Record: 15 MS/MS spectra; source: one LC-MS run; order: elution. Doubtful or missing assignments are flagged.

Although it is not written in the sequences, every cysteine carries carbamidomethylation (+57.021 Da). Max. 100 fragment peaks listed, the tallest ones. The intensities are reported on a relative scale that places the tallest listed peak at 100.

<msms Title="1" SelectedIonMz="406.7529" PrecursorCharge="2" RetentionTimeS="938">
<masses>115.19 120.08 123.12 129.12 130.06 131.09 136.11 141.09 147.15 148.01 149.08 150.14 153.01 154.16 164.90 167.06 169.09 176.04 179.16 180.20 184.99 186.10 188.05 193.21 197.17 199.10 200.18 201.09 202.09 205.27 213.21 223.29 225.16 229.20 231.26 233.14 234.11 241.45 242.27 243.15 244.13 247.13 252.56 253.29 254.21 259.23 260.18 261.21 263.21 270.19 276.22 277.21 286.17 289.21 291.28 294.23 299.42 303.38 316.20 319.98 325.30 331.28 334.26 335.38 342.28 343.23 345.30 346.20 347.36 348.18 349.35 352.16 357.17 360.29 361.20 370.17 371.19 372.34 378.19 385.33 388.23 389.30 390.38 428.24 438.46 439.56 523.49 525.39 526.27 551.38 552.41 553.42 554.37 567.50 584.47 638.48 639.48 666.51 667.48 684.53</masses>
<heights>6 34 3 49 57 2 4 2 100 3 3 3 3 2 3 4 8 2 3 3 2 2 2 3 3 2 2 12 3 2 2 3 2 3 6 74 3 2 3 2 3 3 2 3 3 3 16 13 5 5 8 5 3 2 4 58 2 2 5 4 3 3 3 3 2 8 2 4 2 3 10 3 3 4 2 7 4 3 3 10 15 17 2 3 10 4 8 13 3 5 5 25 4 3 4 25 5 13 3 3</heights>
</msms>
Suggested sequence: DLRPALK
ID confidence: very likely, 85%
Close rivals: none
Modified residues: none
Elemental formula: C36H65N11O10
Theoretical neutral mass: 811.4916 Da
Precursor mass error: -0.4 ppm
Share of listed intensity explained: 35%
Observed mass: 811.491 Da
Fragment annotation: y1-H2O+ (129.12) | y1+ (147.15) | a2+ (201.09) | b2+ (229.20) | y2+ (260.18) | y3+ (331.28) | y6++ (349.35) | b3+ (385.33) | a5+ (525.39) | b5+ (553.42) | b5+ 13C (554.37) | y5+ (584.47) | a6+ (638.48) | b6+ (666.51) | b6+ 13C (667.48)

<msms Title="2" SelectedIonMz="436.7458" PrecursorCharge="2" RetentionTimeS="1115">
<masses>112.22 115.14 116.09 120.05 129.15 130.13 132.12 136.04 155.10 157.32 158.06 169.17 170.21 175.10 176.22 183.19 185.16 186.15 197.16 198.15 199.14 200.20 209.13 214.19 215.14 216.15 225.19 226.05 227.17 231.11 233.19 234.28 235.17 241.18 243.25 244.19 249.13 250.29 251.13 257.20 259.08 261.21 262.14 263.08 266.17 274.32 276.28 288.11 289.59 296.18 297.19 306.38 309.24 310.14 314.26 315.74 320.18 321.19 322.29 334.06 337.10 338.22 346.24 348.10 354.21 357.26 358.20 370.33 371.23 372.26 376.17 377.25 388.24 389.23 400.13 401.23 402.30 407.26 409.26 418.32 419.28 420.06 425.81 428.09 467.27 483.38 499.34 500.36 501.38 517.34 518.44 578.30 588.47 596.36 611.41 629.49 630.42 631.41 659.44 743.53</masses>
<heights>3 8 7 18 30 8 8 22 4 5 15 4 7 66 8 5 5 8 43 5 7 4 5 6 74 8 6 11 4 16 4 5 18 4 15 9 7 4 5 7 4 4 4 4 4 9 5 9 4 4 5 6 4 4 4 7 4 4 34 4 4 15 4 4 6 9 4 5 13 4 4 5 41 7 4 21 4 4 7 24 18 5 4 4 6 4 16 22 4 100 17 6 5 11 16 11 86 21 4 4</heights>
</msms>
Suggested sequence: EIIENVR
ID confidence: near certain, 98%
Close rivals: none
Modified residues: none
Elemental formula: C37H65N11O13
Theoretical neutral mass: 871.4763 Da
Precursor mass error: +0.8 ppm
Share of listed intensity explained: 43%
Observed mass: 871.477 Da
Fragment annotation: y1+ (175.10) | a2+ (215.14) | b2-H2O+ (225.19) | b2+ (243.25) | y2-NH3+ (257.20) | y2+ (274.32) | b3-H2O+ (338.22) | y3-NH3+ (371.23) | y3+ (388.24) | y3+ 13C (389.23) | b4-H2O+ (467.27) | y4-H2O+ (499.34) | y4+ (517.34) | y4+ 13C (518.44) | y5+ (630.42) | y5+ 13C (631.41) | y6+ (743.53)

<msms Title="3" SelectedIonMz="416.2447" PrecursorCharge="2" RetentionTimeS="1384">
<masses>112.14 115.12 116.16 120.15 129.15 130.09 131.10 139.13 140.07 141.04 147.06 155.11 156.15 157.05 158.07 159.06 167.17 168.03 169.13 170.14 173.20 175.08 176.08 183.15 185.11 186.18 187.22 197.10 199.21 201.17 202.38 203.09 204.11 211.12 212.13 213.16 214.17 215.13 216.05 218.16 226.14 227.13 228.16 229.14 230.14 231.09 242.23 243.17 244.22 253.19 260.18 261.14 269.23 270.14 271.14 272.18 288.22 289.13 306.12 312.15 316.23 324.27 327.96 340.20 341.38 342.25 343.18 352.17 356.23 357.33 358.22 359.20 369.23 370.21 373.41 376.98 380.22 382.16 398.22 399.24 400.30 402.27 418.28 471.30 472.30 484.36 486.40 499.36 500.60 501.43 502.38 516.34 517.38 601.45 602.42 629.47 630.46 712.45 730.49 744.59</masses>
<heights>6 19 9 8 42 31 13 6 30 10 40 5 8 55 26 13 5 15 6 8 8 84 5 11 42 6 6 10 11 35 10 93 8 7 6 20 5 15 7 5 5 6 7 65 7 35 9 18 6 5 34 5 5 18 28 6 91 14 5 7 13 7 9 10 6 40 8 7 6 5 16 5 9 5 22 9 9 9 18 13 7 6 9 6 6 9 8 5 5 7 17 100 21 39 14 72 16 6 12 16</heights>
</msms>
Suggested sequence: TEVELLK
ID confidence: near certain, 98%
Close rivals: none
Modified residues: none
Elemental formula: C37H66N8O13
Theoretical neutral mass: 830.4749 Da
Precursor mass error: -0.1 ppm
Share of listed intensity explained: 23%
Observed mass: 830.475 Da
Fragment annotation: y1-H2O+ (129.15) | y1+ (147.06) | a2+ (203.09) | b2-H2O+ (213.16) | b2+ (231.09) | y2-H2O+ (242.23) | y2+ (260.18) | b3-H2O+ (312.15) | y3-NH3+ (356.23) | y3+ (373.41) | y4-H2O+ (484.36) | y4+ (502.38) | y5+ (601.45) | y5+ 13C (602.42) | y6-H2O+ (712.45) | y6+ (730.49)

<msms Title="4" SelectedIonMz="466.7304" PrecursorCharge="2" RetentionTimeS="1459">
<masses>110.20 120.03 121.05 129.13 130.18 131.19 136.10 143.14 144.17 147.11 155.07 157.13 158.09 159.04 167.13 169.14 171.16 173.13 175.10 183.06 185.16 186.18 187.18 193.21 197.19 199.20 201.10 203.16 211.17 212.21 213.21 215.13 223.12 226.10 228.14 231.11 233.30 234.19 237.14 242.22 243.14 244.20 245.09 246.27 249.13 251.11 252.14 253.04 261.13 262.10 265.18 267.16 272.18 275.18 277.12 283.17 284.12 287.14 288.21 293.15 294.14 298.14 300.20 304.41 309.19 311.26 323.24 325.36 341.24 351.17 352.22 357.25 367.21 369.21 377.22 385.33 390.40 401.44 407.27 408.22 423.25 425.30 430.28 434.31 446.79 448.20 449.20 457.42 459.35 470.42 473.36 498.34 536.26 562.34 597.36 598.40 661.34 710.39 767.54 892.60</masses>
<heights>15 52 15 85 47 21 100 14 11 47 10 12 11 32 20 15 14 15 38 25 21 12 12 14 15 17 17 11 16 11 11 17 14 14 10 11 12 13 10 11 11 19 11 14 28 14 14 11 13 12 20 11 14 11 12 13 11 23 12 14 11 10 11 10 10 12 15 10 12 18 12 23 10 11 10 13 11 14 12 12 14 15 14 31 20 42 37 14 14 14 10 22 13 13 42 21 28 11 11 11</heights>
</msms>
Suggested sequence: TGIYFGM(+15.99)K
ID confidence: likely, 80%
Close rivals: none
Observed mass: 931.446 Da
Fragment annotation: immonium F (120.03) | y1-H2O+ (129.13) | immonium Y (136.10) | y1+ (147.11) | b2+ (159.04) | a3+ (244.20) | b3+ (272.18) | y2-NH3+ (277.12) | y2+ (294.14) | y3+ (351.17) | y4+ (498.34) | y5+ (661.34)

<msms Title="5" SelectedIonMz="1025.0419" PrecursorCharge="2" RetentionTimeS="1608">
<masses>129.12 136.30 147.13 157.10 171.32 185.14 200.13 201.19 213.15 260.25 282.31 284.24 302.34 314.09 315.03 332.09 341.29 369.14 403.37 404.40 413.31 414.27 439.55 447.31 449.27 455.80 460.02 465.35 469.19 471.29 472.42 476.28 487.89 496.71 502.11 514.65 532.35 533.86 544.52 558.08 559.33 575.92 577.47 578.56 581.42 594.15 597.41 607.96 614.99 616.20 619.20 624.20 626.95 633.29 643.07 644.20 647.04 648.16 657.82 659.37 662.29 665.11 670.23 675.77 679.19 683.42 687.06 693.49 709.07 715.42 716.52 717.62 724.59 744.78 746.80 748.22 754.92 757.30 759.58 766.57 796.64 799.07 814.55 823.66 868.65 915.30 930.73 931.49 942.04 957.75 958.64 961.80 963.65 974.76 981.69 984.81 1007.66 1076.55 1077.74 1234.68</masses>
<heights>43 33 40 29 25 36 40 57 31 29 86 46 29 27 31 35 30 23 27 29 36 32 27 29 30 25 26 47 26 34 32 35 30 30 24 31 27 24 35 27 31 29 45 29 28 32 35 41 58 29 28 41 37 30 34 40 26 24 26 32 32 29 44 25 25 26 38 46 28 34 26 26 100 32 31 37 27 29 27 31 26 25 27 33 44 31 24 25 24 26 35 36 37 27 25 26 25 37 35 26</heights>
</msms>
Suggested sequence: no reliable match
Observed mass: 2048.069 Da

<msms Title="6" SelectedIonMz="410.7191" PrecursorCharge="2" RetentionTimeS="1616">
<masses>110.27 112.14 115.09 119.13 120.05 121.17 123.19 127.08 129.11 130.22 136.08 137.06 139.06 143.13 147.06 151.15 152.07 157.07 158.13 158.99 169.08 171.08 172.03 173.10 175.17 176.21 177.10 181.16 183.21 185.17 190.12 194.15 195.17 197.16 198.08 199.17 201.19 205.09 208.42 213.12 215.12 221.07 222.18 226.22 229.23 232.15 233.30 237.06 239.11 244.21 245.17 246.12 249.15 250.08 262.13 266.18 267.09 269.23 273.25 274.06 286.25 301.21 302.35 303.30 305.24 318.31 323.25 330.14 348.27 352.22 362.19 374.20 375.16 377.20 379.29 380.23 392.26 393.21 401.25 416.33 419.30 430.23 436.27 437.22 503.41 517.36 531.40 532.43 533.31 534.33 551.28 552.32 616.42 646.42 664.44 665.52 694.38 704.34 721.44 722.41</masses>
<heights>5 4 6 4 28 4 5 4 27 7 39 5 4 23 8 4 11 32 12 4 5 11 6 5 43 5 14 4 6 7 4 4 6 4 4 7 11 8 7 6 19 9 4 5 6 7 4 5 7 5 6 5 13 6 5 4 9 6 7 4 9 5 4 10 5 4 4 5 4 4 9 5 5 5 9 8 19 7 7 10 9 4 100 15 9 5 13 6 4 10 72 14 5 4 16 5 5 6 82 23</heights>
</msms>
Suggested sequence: unassigned
Observed mass: 819.424 Da

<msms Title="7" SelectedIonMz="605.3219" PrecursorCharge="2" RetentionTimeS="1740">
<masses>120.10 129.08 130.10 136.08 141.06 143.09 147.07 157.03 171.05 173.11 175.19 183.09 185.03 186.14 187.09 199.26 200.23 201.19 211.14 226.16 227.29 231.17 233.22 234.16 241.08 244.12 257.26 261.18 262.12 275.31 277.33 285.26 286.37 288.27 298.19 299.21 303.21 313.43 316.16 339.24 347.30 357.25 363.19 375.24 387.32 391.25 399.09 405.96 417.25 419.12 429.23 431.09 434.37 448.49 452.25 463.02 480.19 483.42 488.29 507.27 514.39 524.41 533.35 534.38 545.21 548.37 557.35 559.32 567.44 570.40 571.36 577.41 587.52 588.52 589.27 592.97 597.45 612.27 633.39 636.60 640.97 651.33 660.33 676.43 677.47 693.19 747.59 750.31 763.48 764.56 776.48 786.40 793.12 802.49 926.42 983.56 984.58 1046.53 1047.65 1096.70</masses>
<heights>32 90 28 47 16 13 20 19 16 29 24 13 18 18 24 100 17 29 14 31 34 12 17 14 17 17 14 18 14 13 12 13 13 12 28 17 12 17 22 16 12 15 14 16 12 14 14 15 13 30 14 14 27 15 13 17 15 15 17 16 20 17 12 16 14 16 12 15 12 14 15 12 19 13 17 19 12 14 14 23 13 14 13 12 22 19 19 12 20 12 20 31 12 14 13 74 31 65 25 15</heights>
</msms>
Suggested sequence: no peptide assigned
Observed mass: 1208.629 Da

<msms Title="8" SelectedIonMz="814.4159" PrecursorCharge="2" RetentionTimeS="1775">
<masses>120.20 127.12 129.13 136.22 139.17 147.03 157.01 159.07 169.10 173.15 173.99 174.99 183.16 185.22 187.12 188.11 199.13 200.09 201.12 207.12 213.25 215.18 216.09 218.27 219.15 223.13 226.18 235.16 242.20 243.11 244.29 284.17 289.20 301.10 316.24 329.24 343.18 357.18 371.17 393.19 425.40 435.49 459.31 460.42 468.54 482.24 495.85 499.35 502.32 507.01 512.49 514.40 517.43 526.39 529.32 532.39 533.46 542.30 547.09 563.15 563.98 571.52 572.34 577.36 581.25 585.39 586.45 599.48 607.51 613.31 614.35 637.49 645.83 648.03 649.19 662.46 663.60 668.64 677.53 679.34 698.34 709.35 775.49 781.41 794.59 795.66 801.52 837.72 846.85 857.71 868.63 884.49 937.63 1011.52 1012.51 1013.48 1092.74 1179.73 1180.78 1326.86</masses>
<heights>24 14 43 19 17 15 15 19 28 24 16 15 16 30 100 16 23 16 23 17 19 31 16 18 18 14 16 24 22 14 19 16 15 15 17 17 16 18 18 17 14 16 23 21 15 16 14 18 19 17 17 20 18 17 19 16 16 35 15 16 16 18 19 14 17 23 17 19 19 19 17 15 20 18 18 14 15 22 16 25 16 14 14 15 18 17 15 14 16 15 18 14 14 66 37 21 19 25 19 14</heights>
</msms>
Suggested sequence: unknown
Observed mass: 1626.817 Da

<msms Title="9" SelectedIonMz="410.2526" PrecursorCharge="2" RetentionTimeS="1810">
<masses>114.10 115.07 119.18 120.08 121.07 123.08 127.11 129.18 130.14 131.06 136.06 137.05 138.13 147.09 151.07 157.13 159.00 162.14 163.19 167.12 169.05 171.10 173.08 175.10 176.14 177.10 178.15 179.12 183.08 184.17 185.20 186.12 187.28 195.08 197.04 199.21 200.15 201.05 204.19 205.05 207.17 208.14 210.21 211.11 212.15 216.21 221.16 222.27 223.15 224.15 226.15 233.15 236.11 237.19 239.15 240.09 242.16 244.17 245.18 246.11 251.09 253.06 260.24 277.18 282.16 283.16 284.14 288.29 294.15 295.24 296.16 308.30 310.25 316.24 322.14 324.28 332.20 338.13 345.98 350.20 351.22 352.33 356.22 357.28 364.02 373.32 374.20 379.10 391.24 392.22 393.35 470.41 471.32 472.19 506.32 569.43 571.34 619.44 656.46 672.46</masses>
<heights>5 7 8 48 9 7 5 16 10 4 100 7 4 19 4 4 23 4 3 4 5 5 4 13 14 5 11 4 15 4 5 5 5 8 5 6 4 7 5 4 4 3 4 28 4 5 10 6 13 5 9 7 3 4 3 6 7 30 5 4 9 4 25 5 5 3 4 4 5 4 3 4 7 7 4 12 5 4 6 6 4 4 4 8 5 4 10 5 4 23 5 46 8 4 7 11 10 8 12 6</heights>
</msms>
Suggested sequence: YSVPLLK
ID confidence: very likely, 90%
Close rivals: none
Modified residues: none
Elemental formula: C40H66N8O10
Theoretical neutral mass: 818.4902 Da
Precursor mass error: +0.6 ppm
Share of listed intensity explained: 20%
Observed mass: 818.491 Da
Fragment annotation: y1-H2O+ (129.18) | y1+ (147.09) | a2+ (223.15) | b2-H2O+ (233.15) | b2+ (251.09) | y2+ (260.24) | b3-H2O+ (332.20) | b3+ (350.20) | y3+ (373.32) | y4+ (470.41) | y4+ 13C (471.32) | y5+ (569.43) | y6+ (656.46)

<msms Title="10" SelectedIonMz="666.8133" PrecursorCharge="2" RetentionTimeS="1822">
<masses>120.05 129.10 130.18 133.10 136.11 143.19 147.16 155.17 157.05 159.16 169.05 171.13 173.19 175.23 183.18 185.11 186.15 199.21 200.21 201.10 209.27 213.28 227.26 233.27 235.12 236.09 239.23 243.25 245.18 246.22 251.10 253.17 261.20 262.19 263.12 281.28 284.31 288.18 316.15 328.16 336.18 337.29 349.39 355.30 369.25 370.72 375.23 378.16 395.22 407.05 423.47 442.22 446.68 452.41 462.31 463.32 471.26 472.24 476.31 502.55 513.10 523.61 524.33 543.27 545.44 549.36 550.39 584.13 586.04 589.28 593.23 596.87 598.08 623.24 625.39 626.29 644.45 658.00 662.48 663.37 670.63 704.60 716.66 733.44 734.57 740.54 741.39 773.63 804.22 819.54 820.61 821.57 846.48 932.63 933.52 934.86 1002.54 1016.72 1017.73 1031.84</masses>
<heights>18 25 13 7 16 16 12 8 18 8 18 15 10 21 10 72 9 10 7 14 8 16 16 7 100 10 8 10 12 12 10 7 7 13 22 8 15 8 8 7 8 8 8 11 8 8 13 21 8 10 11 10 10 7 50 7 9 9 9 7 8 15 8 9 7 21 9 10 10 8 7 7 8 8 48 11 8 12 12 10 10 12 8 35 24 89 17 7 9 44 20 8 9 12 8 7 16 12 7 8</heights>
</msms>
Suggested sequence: none found
Observed mass: 1331.612 Da

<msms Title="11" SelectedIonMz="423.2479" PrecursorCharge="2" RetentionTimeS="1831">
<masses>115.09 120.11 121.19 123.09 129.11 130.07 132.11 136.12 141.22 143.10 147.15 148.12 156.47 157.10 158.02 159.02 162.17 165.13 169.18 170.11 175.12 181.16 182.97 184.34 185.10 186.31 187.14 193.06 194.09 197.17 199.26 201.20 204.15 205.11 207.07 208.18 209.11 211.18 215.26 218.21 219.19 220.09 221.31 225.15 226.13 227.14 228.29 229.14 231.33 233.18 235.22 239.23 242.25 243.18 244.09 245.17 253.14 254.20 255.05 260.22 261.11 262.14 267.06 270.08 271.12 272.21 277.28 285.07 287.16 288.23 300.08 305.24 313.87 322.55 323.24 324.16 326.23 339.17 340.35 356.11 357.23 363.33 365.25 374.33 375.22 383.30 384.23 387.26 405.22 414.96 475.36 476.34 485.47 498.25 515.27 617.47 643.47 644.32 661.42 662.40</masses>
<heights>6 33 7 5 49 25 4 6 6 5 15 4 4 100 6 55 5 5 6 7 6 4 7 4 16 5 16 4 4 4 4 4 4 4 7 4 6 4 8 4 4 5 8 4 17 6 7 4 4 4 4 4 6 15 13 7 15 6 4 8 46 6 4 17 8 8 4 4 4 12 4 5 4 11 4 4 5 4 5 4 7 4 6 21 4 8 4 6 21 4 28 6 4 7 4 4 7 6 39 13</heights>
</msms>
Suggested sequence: ALWTLNK
ID confidence: very likely, 95%
Close rivals: none
Modified residues: none
Elemental formula: C40H64N10O10
Theoretical neutral mass: 844.4807 Da
Precursor mass error: +0.7 ppm
Share of listed intensity explained: 41%
Observed mass: 844.481 Da
Fragment annotation: y1-H2O+ (129.11) | y1+ (147.15) | a2+ (157.10) | immonium W (159.02) | b2+ (185.10) | y2-H2O+ (243.18) | y2+ (261.11) | y3+ (374.33) | y3+ 13C (375.22) | y4+ (475.36) | y4+ 13C (476.34) | y5+ (661.42) | y5+ 13C (662.40)

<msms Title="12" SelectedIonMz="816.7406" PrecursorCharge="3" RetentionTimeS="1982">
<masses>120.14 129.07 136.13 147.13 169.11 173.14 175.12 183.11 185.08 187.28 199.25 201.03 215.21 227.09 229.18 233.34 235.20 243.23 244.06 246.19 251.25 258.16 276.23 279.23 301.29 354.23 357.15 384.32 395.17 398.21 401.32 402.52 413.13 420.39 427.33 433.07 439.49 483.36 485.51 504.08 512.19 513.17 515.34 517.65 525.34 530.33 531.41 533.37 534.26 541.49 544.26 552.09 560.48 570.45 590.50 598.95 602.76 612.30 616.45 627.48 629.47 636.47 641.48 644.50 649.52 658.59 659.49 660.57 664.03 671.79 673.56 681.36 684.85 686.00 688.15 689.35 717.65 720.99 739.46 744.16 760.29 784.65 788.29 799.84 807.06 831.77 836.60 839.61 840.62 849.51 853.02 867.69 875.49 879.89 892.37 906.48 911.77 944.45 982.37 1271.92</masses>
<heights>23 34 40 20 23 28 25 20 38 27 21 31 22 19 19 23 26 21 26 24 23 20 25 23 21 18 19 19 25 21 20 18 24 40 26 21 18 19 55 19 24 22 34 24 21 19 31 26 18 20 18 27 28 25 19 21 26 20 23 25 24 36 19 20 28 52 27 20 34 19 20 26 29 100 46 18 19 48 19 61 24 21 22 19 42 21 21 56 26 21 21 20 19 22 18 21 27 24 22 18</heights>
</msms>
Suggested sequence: no confident match
Observed mass: 2447.200 Da

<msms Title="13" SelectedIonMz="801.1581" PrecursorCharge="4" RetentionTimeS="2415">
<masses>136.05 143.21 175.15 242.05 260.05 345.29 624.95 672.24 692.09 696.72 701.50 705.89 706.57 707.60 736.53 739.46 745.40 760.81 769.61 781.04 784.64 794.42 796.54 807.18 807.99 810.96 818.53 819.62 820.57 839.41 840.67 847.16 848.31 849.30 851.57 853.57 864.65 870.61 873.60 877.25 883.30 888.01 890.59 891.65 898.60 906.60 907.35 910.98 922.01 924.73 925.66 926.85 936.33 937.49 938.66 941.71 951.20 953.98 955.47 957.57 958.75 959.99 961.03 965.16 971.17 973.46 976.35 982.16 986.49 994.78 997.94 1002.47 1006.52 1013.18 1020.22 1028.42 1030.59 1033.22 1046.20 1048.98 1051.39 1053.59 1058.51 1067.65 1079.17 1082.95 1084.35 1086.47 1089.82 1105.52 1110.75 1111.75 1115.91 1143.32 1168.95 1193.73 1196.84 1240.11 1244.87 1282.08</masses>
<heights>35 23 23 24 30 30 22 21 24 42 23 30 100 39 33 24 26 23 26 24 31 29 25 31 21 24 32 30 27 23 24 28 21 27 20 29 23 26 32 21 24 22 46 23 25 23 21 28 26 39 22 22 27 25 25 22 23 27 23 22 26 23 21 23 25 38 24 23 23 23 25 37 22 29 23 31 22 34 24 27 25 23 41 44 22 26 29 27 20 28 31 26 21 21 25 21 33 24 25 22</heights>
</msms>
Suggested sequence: none found
Observed mass: 3200.603 Da

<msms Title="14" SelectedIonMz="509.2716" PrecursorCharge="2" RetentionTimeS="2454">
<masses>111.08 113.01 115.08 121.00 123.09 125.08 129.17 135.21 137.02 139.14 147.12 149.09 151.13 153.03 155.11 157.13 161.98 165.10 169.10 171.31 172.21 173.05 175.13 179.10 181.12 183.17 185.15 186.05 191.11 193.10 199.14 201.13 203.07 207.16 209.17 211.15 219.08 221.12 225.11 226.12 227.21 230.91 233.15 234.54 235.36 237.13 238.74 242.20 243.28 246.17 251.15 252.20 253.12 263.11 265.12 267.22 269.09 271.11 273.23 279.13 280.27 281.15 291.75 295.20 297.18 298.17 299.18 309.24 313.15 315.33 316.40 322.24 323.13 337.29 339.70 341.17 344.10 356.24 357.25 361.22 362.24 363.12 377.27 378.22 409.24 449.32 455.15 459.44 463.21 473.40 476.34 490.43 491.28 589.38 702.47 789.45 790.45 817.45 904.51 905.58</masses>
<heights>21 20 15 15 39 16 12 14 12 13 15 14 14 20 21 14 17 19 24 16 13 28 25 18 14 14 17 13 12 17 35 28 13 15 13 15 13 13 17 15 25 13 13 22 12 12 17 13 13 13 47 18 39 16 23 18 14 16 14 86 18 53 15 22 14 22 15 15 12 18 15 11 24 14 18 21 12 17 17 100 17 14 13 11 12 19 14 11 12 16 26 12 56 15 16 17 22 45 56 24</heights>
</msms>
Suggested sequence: unknown
Observed mass: 1016.529 Da

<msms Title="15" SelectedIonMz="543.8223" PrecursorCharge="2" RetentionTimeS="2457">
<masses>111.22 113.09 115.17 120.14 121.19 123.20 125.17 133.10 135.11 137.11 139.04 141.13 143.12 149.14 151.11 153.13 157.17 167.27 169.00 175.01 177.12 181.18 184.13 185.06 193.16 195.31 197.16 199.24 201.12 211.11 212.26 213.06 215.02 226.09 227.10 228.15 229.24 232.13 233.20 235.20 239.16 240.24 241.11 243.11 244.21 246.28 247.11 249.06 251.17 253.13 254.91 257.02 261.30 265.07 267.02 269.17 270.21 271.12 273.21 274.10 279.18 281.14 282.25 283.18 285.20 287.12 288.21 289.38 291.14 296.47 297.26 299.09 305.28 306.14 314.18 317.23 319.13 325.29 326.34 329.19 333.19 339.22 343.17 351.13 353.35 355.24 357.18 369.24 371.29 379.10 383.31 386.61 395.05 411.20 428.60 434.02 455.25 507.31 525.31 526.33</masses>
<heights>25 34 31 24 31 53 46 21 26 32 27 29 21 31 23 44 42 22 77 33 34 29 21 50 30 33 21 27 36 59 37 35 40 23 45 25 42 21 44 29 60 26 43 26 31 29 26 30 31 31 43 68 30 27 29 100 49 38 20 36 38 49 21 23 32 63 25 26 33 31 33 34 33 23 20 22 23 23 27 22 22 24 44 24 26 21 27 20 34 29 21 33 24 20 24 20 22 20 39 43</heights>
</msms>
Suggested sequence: unassigned
Observed mass: 1085.630 Da

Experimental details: Source species: Buchnera aphidicola str. APS (Acyrthosiphon pisum). The sample: strain: APS (symbiont of Acyrthosiphon pisum); material: Buchnera cells isolated from pea aphids; host: Acyrthosiphon pisum line LSR1, 4th instar. Proteolytic enzyme: trypsin. The instrument used was Orbitrap Fusion. Fragments were measured at unit resolution, so match them within 0.5 m/z.